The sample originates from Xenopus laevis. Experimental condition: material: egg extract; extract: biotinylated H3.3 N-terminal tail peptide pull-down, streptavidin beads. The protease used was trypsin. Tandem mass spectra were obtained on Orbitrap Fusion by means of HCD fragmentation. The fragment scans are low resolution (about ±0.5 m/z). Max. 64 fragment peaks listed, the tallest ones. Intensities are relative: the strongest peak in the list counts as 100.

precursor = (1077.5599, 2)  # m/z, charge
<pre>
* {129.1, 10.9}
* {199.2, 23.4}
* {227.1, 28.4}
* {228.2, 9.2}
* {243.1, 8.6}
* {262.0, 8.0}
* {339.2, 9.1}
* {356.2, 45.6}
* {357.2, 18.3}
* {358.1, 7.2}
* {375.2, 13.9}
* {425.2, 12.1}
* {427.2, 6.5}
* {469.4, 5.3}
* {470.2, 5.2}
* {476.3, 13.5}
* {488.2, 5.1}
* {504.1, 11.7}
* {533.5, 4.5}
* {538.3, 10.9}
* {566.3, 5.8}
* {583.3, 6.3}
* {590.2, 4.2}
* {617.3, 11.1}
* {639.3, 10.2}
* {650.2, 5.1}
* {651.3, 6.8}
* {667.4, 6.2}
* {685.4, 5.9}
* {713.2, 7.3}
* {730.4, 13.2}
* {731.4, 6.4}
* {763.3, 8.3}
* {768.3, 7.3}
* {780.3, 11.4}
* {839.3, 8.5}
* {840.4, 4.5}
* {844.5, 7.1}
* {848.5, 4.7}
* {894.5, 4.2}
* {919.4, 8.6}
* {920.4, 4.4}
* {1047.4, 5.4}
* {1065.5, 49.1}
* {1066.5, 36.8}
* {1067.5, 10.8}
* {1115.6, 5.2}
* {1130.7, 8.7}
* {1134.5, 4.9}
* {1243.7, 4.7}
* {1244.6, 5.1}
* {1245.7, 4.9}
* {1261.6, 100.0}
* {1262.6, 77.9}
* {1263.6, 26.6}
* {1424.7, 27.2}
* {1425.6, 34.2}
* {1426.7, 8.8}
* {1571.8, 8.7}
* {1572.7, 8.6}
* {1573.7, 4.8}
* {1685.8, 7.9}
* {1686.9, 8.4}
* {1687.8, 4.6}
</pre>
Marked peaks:
m/z 476.3: y4
m/z 639.3: y5
m/z 768.3: y6
m/z 839.3: y7
m/z 1065.5: y9
m/z 533.5: y9++
m/z 1261.6: y11
m/z 1424.7: y12
m/z 1571.8: y13
m/z 1685.8: y14
m/z 227.1: b2
m/z 356.2: b3
m/z 469.4: b4
m/z 583.3: b5
m/z 730.4: b6
m/z 129.1: y1-H2O
m/z 1047.4: y9-H2O
m/z 1243.7: y11-H2O
m/z 1244.6: y11-NH3
m/z 566.3: b5-NH3
m/z 199.2: a2
m/z 731.4: b6 isotope
m/z 840.4: y7 isotope
m/z 1066.5: y9 isotope
m/z 1245.7: y11-NH3 isotope
m/z 1262.6: y11 isotope
m/z 1572.7: y13 isotope
m/z 1686.9: y14 isotope
ID: IIEINFYPVPEAEYSNKK
Confidence: 0.99
Modified residues: none | Chemical formula: C101H152N22O30 | Error: +0.4 ppm | Explained intensity: 62% | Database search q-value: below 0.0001 | Measured neutral mass: 2153.105 Da | Order not fixed by the main ion series: P8-V9, P10-E11, S15-K18